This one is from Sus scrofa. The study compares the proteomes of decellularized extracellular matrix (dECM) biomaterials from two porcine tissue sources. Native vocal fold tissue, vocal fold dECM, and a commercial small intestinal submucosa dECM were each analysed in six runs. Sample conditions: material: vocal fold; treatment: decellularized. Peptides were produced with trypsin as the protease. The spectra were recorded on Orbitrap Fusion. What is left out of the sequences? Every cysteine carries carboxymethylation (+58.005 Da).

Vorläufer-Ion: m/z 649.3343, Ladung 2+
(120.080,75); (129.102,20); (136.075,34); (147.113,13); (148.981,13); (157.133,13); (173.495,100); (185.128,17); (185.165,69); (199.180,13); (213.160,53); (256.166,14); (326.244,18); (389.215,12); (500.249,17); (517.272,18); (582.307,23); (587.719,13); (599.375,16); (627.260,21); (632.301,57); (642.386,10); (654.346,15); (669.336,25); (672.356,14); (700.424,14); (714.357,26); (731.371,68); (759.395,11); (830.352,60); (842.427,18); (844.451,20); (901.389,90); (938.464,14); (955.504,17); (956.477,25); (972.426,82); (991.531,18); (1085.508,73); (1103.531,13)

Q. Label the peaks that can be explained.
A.
* 582.307 = y4
* 669.336 = y5 +S
* 830.352 = y6 +C
* 901.389 = y7 +A
* 972.426 = y8 +A
* 1085.508 = y9 +L
* 213.160 = b2 +LV
* 326.244 = b3 +L
* 185.165 = a2
* 157.133 = int. LA-CO
* 185.128 = int. LA
* 256.166 = int. LAA
* 120.080 = imm(F)
* 136.075 = imm(Y)

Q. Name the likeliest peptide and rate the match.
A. LVLAACSPYFR (secure)

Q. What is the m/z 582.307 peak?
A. For m/z 582.307, the assignment is y4: the last 4 residues (PYFR), charge 1+.

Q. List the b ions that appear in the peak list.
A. b2 and b3.